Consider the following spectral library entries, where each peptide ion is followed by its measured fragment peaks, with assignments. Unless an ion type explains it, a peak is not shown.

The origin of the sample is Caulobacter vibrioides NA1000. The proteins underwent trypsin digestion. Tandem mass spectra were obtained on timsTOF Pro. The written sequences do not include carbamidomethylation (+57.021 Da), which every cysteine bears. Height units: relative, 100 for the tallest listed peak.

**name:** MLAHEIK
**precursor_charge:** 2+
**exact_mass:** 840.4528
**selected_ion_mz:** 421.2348
M/Z Abundance label
338.146 54 int. AHE
355.710 23 y6++
371.231 10 y3-H2O
389.239 100 y3
453.220 16 b4
579.326 11 y5-H2O
597.334 70 y5
710.420 56 y6
//
Match probability: 0.90

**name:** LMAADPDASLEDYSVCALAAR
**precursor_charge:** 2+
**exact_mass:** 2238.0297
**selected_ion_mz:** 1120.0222
M/Z Abundance label
258.110 1 int. AAD
316.164 2 b3
387.209 2 b4
389.152 1 int. MAAD
430.285 2 y4
501.314 2 y5
502.234 10 b5
661.345 5 y6
785.341 3 b8
847.441 2 y8
872.388 1 b9
985.471 2 b10
1114.520 2 b11
1125.550 1 y10
1737.817 11 y16
1923.897 4 y18
1994.924 9 y19
2239.038 100 parent
//
Match probability: 0.99

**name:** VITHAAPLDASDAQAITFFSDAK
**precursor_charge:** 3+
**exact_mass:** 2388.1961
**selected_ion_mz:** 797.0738
M/Z Abundance label
384.223 12 int. AQAI
397.210 12 int. APLD
402.160 15 int. SDAQ
420.209 29 y4
494.312 8 a5
522.305 9 b5
529.788 14 b11-H2O++
538.790 16 b11++
555.281 11 y10-H2O++
564.290 11 y10++
567.279 14 y5
593.343 88 b6
596.307 74 b12++
631.822 42 b13++
695.856 23 b14++
700.841 5 y13++
714.342 42 y6
803.490 15 b8
815.389 100 y7
838.445 8 b17++
918.503 63 b9
928.483 39 y8
989.548 42 b10
999.517 80 y9
1076.575 14 b11
1077.579 15 b11 iso1
1127.573 13 y10
1461.736 61 b15
1574.820 17 b16
//
Match probability: 0.99

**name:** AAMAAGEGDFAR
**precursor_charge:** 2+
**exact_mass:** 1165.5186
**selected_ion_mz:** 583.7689
M/Z Abundance label
274.122 18 b3
317.164 7 a4
345.159 14 b4
388.200 4 a5
393.223 18 y3
416.201 3 b5
508.249 5 y4
565.273 34 y5
694.314 24 y6
751.337 100 y7
804.369 4 y8-H2O
805.344 4 y8-NH3
822.375 84 y8
875.395 6 y9-H2O
893.410 70 y9
1024.454 22 y10
//
Match probability: 0.99

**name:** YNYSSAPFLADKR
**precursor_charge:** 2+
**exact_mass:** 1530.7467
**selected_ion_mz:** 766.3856
M/Z Abundance label
250.118 9 a2
278.112 39 b2
303.212 14 y2
418.246 3 y3
423.746 3 y7++
441.177 12 b3
472.251 4 y4-NH3
489.281 13 y4
511.179 5 b4-NH3
528.203 4 b4
597.235 4 b5-H2O
598.213 6 b5-NH3
602.358 6 y5
627.829 15 y11++
658.280 3 a6
668.274 4 b6-H2O
675.839 5 y12-H2O++
684.850 5 y12++
686.278 6 b6
749.425 5 y6
846.482 62 y7
917.519 16 y8
1004.552 18 y9
1091.586 36 y10
1254.640 4 y11
1255.641 6 y11 iso1
1531.755 100 parent
//
Match probability: 0.99